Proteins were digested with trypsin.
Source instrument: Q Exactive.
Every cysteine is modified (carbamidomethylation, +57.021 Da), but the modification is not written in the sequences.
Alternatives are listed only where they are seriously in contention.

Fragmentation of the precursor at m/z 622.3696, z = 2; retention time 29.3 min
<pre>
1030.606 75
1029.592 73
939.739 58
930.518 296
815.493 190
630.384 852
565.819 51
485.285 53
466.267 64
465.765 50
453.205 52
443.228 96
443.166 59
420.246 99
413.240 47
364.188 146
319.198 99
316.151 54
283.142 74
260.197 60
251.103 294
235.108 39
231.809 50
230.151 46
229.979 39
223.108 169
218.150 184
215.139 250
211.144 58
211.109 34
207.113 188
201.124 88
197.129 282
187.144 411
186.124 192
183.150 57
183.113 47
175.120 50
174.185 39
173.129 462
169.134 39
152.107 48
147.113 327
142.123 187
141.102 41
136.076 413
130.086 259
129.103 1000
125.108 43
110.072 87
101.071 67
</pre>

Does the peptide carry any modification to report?
No modifications to list.

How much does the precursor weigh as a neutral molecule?
It is 1242.725 Da, since (m/z − 1.00728) × 2 gives that value.

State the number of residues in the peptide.
Length: 12 residues.

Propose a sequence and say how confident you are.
{"LTVDGKPITTAK": "99%"}

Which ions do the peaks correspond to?
129.103 = y(1)-H2O, 630.384 = y(6), 187.144 = a(2), 147.113 = y(1), 930.518 = y(9), 197.129 = b(2)-H2O, 130.086 = y(1)-NH3, 215.139 = b(2), 186.124 = int GK, 815.493 = y(8), 218.150 = y(2), 319.198 = y(3), 420.246 = y(4), 201.124 = y(2)-NH3, 1029.592 = y(10), 211.144 = int PI, 183.150 = int PI-CO, 316.151 = int TVD, 565.819 = y(11)++, 465.765 = y(9)++, 413.240 = int PITT

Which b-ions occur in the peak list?
b2.

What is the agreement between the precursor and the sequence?
Expected m/z 622.3665; deviation +5.1 ppm.

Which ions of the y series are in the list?
y1, y2, y3, y4, y6, y8, y9, y10 and y11.